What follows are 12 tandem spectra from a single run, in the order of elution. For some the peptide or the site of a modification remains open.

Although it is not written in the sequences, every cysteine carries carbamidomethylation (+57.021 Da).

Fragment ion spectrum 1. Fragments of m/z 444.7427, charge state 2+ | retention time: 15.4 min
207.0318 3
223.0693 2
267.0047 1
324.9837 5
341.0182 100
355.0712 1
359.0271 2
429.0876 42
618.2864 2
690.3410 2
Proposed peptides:
1) QLEDKAGK (confidence 0.25)
Ion assignments: none made

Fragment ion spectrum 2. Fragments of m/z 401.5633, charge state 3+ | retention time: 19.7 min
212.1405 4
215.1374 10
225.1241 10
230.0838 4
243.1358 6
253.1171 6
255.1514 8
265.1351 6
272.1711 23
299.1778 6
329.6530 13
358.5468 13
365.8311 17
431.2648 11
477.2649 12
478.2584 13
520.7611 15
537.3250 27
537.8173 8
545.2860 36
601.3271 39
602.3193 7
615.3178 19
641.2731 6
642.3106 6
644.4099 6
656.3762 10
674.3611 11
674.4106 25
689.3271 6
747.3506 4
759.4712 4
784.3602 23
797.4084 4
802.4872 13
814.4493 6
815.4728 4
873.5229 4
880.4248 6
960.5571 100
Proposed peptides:
1) (ac)-SLSAKDKANVK (confidence 0.65)
Ion assignments:
m/z 960.5571: y9
m/z 537.3250: y10^2+
m/z 802.4872: y7
m/z 431.2648: y4
m/z 225.1241: b2-18
m/z 656.3762: y6-18
m/z 243.1358: b2
m/z 873.5229: y8

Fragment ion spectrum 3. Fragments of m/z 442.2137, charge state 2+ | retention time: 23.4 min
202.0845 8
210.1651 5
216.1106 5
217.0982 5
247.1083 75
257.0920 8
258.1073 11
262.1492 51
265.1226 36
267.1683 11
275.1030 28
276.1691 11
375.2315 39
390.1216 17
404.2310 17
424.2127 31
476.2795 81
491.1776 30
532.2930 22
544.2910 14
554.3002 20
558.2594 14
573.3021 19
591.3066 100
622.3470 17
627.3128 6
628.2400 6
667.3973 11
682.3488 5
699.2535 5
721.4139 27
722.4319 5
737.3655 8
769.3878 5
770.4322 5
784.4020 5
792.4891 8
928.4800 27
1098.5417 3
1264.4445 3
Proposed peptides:
1) EYDTISR (confidence 0.90)
Ion assignments:
m/z 591.3066: y5
m/z 476.2795: y4
m/z 262.1492: y2
m/z 375.2315: y3
m/z 265.1226: a2
m/z 491.1776: b4-18
m/z 275.1030: b2-18
m/z 573.3021: y5-18

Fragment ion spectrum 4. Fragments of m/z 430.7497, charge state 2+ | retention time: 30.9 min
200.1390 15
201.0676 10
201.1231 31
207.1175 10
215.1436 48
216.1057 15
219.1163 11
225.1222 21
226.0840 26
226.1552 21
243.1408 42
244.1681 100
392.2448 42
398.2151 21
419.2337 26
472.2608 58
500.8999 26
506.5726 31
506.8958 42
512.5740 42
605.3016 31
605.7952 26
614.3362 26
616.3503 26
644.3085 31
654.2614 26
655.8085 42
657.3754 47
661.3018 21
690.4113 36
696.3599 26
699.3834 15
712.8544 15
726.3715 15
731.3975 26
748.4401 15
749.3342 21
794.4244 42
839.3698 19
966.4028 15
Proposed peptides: not identified

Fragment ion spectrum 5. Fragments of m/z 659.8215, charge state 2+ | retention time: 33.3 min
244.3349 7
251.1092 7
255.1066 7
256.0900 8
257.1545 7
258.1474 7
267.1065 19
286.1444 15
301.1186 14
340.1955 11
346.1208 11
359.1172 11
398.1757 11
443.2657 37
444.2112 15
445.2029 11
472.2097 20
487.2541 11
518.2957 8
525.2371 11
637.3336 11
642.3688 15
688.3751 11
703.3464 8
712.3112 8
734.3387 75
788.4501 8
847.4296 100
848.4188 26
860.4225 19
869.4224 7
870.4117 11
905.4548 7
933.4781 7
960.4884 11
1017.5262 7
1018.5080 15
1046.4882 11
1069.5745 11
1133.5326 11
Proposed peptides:
1) GDEGILTDNTQR (confidence 0.70)
Ion assignments:
m/z 847.4296: y7
m/z 734.3387: y6
m/z 359.1172: b4
m/z 1017.5262: y9

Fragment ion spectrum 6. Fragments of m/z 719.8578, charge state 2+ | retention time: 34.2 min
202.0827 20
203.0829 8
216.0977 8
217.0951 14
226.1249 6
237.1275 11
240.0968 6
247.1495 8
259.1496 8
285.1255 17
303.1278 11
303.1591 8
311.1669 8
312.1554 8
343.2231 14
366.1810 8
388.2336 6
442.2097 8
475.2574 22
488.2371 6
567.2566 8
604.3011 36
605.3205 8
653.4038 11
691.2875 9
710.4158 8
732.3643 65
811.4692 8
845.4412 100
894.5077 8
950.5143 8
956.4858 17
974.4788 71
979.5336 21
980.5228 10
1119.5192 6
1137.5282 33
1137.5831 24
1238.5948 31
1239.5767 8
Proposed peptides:
1) LSYTELAADATQR (confidence 0.85)
Ion assignments:
m/z 845.4412: y8
m/z 974.4788: y9
m/z 732.3643: y7
m/z 1238.5948: y11
m/z 475.2574: y4
m/z 956.4858: y9-18

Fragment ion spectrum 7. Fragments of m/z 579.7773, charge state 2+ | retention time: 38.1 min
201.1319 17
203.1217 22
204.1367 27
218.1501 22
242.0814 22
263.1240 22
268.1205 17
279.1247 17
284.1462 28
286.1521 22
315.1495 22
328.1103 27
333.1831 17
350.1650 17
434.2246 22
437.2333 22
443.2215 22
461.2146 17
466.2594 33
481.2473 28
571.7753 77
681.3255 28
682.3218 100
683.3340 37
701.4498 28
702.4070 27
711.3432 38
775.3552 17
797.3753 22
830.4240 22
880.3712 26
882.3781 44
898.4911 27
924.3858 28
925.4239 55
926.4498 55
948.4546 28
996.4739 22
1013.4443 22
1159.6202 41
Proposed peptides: no peptide assigned

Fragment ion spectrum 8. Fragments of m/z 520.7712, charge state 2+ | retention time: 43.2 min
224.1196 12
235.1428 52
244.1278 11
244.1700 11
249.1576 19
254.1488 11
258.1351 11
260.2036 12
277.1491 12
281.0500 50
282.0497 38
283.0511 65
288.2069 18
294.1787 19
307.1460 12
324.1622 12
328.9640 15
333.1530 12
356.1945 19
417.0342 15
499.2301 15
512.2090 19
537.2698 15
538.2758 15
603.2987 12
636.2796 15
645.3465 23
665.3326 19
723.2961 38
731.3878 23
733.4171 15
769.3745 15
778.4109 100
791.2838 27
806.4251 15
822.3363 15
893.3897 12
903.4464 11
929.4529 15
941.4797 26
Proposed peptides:
1) VYLQNEFK (confidence 0.85)
Ion assignments:
m/z 778.4109: y6
m/z 235.1428: a2
m/z 941.4797: y7
m/z 294.1787: y2
m/z 665.3326: y5
m/z 356.1945: int LQN
m/z 537.2698: y4
m/z 324.1622: y5-18^2+

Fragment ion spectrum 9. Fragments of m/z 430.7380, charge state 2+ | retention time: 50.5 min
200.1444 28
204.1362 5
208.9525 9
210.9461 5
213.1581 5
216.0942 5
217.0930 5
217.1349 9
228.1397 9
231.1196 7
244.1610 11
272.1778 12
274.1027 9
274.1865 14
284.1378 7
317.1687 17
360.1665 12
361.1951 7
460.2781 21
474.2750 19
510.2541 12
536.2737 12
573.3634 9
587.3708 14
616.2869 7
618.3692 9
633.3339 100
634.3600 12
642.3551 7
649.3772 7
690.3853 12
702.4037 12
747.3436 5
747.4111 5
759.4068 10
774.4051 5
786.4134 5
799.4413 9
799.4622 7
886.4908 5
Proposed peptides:
1) TGDLLWR (confidence 0.85)
Ion assignments:
m/z 474.2750: y3
m/z 587.3708: y4
m/z 702.4037: y5
m/z 759.4068: y6
m/z 274.1027: b3
m/z 361.1951: y2

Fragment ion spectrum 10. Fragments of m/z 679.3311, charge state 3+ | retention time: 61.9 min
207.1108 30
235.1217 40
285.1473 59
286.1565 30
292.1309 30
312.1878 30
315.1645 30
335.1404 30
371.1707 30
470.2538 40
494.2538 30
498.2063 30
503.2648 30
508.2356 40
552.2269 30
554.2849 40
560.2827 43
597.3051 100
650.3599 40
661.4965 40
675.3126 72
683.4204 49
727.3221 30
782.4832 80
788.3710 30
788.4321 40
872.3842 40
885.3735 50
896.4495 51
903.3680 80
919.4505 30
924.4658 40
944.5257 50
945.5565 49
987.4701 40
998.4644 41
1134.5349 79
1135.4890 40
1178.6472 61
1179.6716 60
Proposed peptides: no peptide assigned

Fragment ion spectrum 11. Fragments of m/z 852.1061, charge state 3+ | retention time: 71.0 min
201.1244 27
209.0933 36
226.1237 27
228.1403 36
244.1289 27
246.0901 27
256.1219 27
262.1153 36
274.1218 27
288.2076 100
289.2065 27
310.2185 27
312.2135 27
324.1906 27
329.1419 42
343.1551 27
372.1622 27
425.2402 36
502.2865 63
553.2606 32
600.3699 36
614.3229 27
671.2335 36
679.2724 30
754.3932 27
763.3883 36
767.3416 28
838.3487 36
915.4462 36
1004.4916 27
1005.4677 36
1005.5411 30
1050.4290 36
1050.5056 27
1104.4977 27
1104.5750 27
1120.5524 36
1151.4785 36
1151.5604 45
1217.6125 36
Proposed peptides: unknown

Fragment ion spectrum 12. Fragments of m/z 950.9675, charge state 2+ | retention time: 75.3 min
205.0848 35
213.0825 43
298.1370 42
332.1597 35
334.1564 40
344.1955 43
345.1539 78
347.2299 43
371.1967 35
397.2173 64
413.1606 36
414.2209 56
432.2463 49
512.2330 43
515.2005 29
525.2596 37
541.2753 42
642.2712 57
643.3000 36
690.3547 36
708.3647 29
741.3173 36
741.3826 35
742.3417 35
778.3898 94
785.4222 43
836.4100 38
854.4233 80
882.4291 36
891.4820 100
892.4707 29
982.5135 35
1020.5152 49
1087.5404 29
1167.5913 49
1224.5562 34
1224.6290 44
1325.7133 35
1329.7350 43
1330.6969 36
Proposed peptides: unassigned

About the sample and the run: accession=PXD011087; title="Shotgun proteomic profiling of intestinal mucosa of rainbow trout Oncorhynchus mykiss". Organism(s): Oncorhynchus mykiss. Recorded for this sample: material: posterior intestinal mucosa; treatment: Yersinia ruckeri biotype 2 (A7959-11) bath exposure; time: 3 days post exposure; extract: FASP tryptic digest. Digestion protease: trypsin. Acquisition instrument: TripleTOF 5600.